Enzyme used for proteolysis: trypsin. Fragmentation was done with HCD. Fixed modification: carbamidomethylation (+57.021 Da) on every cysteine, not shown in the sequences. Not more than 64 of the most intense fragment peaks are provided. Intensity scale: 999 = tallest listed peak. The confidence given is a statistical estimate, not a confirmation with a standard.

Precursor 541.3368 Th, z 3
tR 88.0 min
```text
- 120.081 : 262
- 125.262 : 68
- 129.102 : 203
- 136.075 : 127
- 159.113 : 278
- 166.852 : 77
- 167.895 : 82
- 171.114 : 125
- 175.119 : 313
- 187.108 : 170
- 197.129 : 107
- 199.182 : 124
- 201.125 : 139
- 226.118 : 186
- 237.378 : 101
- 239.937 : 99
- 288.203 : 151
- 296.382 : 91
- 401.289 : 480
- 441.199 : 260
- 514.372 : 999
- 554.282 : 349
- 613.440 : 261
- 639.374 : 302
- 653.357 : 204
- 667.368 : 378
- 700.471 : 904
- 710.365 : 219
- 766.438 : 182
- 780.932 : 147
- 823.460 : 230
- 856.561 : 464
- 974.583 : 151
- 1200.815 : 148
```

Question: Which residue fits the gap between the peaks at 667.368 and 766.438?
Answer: Measured gap 99.070 versus residue mass 99.068: a match to valine (V).

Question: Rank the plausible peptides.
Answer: IPVEDIVGVSVLLLR [near certain]

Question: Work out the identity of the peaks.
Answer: 159.113 int VS-CO | 175.119 y1 | 187.108 int VS | 197.129 int PV | 288.203 y2 | 401.289 y3 | 441.199 int PVED | 514.372 y4 | 554.282 b5 | 613.440 y5 | 639.374 a6 | 667.368 b6 | 700.471 y6 | 766.438 b7 | 823.460 b8 | 856.561 y8

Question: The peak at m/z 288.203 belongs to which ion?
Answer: m/z 288.203 represents y2, namely the last 2 residues (LR), charge 1+.

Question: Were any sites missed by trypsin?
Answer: None.

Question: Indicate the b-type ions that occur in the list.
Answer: b5, b6, b7 and b8.

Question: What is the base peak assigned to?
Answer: The ion observed at m/z 514.372 is y4. It represents the last 4 residues (LLLR), charge 1+.